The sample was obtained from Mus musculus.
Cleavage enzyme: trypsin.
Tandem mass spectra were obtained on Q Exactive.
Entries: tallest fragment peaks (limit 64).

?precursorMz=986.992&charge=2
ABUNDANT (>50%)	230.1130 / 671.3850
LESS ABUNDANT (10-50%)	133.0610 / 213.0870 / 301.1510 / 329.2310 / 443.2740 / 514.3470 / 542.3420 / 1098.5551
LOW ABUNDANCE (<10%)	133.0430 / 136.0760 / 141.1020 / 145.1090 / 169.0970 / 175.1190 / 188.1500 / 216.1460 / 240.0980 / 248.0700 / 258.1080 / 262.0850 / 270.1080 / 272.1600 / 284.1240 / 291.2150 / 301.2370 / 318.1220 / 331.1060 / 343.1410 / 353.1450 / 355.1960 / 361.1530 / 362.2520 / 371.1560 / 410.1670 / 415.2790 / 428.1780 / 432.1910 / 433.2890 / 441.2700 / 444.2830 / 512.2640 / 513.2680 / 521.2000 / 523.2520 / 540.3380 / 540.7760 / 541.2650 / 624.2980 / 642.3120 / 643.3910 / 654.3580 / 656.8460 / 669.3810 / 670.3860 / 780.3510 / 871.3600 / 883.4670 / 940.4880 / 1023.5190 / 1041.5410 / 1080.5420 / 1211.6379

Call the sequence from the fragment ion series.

Neutral mass 1971.969 Da (precursor m/z 986.992, 2+).

y ions in order from the C-terminus, measured from water plus a proton (19.018):
y1 133.0610: +114.0432 = N
y2 230.1130: +97.0520 = P
y3 301.1510: +71.0380 = A
How far from the last y ion to MH+? 1671.83 = a gap of unknown composition

b-ion series, N-terminus onward, starting at 1.007 (a proton):
b1 216.1460: +215.1387 = A with the terminal +144.10
b2 329.2310: +113.0850 = L/I
b3 443.2740: +114.0430 = N
b4 542.3420: +99.0680 = V
b5 671.3850: +129.0430 = E
b7 883.4670: +212.0820 = a gap consistent with D + P
b8 940.4880: +57.0210 = G
b9 1041.5410: +101.0530 = T
b10 1098.5551: +57.0141 = G
b11 1211.6379: +113.0828 = L/I

Joining the ladders at b 1211.6379 and y 301.1510: 461.20 = a gap of unknown composition

Reading, N- to C-terminus: [iTRAQ4plex]-ALNVE[gap 212.0820]GTGL[gap 461.20]APN (unresolved stretches are given as masses). Read L as L or I.

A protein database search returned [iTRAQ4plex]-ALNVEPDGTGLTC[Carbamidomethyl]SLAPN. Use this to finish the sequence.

212.0820 Da is PD, whose residues add up to 212.080.
461.20 Da is TC[Carbamidomethyl]SL, whose residues add up to 461.194.
Peptide mass: 1971.969 Da (calculated).

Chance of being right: 0.99
Fragment assignments: 133.0610 (y1), 230.1130 (y2), 301.1510 (y3), 216.1460 (b1), 329.2310 (b2), 443.2740 (b3), 542.3420 (b4), 671.3850 (b5), 883.4670 (b7), 940.4880 (b8), 1041.5410 (b9), 1098.5551 (b10), 1211.6379 (b11), 213.0870 (y2-17), 284.1240 (y3-17), 654.3580 (b5-17), 1023.5190 (b9-18), 1080.5420 (b10-18), 188.1500 (a1), 301.2370 (a2), 415.2790 (a3), 514.3470 (a4), 643.3910 (a5), 141.1020 (AP-28 internal), 169.0970 (AP internal), 248.0700 (C[Carbamidomethyl]S internal), 262.0850 (TC[Carbamidomethyl] internal), 270.1080 (PDG internal), 272.1600 (TGL internal), 343.1410 (C[Carbamidomethyl]SL-18 internal), 361.1530 (C[Carbamidomethyl]SL internal), 371.1560 (PDGT internal), 428.1780 (PDGTG internal), 432.1910 (GLTC[Carbamidomethyl] internal), 541.2650 (PDGTGL internal), 133.0430 (imm C(cam)), 145.1090 (intact tag)